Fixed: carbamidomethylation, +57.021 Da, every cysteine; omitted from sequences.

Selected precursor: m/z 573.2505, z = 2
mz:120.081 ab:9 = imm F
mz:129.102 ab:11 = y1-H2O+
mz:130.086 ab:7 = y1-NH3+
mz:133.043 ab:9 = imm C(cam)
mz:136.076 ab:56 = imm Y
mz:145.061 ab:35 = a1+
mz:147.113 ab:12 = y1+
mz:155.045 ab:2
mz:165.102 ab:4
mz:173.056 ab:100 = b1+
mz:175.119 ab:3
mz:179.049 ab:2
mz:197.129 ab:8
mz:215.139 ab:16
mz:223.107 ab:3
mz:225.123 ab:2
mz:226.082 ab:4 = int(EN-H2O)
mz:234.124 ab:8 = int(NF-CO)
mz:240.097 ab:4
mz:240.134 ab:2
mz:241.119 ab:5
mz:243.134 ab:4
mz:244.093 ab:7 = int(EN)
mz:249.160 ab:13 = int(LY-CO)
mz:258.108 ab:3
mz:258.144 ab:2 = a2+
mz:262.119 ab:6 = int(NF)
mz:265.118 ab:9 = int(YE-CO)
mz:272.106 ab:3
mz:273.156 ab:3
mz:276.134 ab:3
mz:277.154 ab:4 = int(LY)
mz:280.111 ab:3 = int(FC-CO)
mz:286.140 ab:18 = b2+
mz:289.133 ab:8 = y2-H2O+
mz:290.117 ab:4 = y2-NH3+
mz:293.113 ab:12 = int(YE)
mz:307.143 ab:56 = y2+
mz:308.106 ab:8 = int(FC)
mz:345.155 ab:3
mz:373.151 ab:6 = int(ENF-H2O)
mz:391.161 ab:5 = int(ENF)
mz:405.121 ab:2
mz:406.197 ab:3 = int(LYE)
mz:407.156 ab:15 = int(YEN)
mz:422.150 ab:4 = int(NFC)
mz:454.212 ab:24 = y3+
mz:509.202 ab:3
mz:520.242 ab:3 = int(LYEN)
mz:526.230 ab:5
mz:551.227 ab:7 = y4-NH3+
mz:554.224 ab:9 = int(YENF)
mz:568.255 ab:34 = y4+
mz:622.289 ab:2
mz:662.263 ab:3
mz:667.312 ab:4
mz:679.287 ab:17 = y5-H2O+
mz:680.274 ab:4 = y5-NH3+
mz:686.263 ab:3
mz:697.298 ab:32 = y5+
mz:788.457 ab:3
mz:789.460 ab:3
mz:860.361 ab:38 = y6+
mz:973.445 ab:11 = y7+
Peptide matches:
  [Carbamyl]-ELYENFCK [99%]
Modified residues: carbamylation on the N-terminus
Molecular formula: C50H72N12O17S
Calculated monoisotopic mass: 1144.4859 Da
Mass error: +0.5 ppm
Explained intensity: 86%
Bonds covered: 7 of 7
Source protein: Atlastin-3 (ATL3, Q6DD88)
Residues whose order the peaks leave open: none

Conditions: The biological material was derived from Homo sapiens. Experimental condition: clinical group: histologically normal; time: adult; material: monocytes; extract: basic reversed-phase peptide fractionation; method: basic reversed-phase fractionation, LTQ Orbitrap Elite; fraction: 20. Cleaved with trypsin. Fragmentation used: HCD.